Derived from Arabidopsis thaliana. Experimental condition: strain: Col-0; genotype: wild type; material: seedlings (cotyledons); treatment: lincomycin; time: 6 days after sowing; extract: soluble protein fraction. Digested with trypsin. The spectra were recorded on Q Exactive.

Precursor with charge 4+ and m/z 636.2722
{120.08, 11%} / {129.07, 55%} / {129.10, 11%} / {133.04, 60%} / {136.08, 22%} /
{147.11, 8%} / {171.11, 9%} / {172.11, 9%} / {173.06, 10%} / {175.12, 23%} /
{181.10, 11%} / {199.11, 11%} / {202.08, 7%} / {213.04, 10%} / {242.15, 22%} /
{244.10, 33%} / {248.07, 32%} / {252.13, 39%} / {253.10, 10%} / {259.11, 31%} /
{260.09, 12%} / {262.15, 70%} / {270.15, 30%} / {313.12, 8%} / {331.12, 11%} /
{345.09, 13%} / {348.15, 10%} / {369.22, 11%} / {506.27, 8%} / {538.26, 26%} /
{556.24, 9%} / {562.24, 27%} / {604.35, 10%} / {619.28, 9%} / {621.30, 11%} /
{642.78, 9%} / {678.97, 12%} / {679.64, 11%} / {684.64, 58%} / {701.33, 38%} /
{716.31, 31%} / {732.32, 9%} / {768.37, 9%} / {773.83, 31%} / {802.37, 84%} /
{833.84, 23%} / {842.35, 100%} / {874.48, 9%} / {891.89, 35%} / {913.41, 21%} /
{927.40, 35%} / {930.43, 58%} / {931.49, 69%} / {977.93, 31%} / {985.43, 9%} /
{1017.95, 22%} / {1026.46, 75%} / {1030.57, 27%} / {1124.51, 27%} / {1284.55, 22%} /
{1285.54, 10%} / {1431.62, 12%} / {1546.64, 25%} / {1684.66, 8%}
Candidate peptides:
#1 AGDSC[Carbamidomethyl]PTAVHDFC[Carbamidomethyl]GHQTYFESR	99%
Modified residues: carbamidomethylation on C5 and carbamidomethylation on C13
Error: +6.3 ppm
Backbone bonds with an ion: 18 of 21
Protein: Protein DJ-1 homolog D (DJ1D, Q9M8R4)
Organism: Arabidopsis thaliana
Order not shown by the fragments: A1-G2, G14-H15, F19-E20
Fragment annotation: {"imm F": 120.08, "b2": 129.07, "imm C(cam)": 133.04, "imm Y": 136.08, "int. AV": 171.11, "int. GD": 173.06, "y1": 175.12, "int. PT-H2O": 181.10, "int. PT": 199.11, "b3": 244.10, "int. SC[Carbamidomethyl]": 248.07, "int. PTA-H2O": 252.13, "int. HD": 253.10, "int. GDS": 260.09, "y2": 262.15, "int. PTA": 270.15, "b4-H2O": 313.12, "b4": 331.12, "int. PTAV": 369.22, "int. PTAVH": 506.27, "y4": 538.26, "b11²⁺": 556.24, "int. PTAVHD": 621.30, "y10²⁺": 642.78, "y17³⁺": 684.64, "y5": 701.33, "y11²⁺": 716.31, "y12²⁺": 773.83, "y6": 802.37, "y13-NH3²⁺": 833.84, "y13²⁺": 842.35, "y14²⁺": 891.89, "y7-NH3": 913.41, "y15²⁺": 927.40, "y7": 930.43, "y16²⁺": 977.93, "y17-NH3²⁺": 1017.95, "y17²⁺": 1026.46, "y9": 1124.51, "y10": 1284.55, "y11": 1431.62, "y12": 1546.64}